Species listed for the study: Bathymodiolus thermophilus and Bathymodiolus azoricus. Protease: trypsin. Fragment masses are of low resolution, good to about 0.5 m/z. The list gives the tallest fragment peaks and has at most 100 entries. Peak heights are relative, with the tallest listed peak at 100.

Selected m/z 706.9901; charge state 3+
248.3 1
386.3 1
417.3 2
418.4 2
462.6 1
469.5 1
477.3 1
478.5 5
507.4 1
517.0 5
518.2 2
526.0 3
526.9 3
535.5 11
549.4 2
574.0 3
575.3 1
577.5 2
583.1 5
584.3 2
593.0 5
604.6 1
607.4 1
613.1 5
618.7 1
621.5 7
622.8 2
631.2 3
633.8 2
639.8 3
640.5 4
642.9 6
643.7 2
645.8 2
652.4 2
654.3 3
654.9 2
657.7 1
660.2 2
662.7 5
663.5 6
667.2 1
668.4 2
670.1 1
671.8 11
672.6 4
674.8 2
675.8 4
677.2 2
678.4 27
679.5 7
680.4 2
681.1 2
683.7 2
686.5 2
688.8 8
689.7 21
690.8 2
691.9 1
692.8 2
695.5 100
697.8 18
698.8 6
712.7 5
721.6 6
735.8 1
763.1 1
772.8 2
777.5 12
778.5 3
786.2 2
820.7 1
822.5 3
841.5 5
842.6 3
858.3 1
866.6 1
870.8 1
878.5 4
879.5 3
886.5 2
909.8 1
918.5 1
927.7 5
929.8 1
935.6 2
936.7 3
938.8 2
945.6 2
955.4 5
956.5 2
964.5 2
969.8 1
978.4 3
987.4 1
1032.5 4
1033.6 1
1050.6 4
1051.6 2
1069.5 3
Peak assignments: y5 (577.5), y7 (777.5), y8 (878.5), y9 (935.6), y10 (1050.6), y10^2 (526.0), b6 (841.5), b7 (955.4), b8 (1069.5), b8^2 (535.5), b9^2 (593.0), b10^2 (621.5), b11^2 (671.8), y6 or b5 (678.4), y7 iso1 (778.5), y8 iso1 (879.5), b7 iso1 (956.5)
Top hit: NDRYEYNNN[+0.9840]GTVTDTLTK [probable]
Mass error: -0.8 ppm; Order not fixed by the main ion series: N1-Y6, V12-T13, D14-K18